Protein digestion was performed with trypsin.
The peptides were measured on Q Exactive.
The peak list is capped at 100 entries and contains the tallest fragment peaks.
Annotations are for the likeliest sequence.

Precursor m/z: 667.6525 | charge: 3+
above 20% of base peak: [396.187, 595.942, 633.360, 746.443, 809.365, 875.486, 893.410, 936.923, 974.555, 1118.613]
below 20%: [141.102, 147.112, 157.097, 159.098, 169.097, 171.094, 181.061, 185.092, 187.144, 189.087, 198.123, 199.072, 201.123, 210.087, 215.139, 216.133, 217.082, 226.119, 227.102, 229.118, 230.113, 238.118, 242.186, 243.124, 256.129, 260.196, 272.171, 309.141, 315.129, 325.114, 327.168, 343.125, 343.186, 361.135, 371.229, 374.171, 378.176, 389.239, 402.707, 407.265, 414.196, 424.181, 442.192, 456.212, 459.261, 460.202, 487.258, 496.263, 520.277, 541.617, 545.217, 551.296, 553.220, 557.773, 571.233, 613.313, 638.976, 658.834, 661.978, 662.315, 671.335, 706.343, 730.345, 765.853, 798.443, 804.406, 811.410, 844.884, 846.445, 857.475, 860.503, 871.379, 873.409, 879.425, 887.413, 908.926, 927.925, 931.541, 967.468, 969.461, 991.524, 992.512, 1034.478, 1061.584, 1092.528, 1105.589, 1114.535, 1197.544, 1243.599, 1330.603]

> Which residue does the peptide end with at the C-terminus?
Lysine (K)

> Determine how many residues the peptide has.
17 residues long.

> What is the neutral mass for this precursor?
Take the m/z, subtract 1.00728, multiply what remains by 3, and you get 1999.936 Da.

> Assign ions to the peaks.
{"147.11": "y1", "157.10": "b3 2+", "198.12": "b2-H2O", "216.13": "b2", "230.11": "internal ASA", "238.12": "internal SPA-H2O", "242.19": "y2-H2O", "256.13": "internal SPA", "260.20": "y2", "327.17": "b7-H2O 2+", "371.23": "y3-H2O", "374.17": "internal MEL", "389.24": "y3", "402.71": "y6 2+", "456.21": "internal PASAE", "520.28": "y4", "545.22": "internal HFME", "557.77": "y8 2+", "595.94": "y15 3+", "661.98": "prec-NH3 3+", "662.32": "prec-NH3 3+ 13C", "671.34": "b7", "765.85": "y12 2+", "804.41": "y6", "809.37": "y13 2+", "844.88": "y14 2+", "871.38": "b15 2+", "887.41": "b9", "893.41": "y15 2+", "927.93": "b16 2+", "936.92": "y16 2+", "967.47": "y7", "1034.48": "b10", "1114.54": "y8", "1197.54": "b11", "1330.60": "y10"}

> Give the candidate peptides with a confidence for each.
- KSPASAESEFYHFMELK: 0.99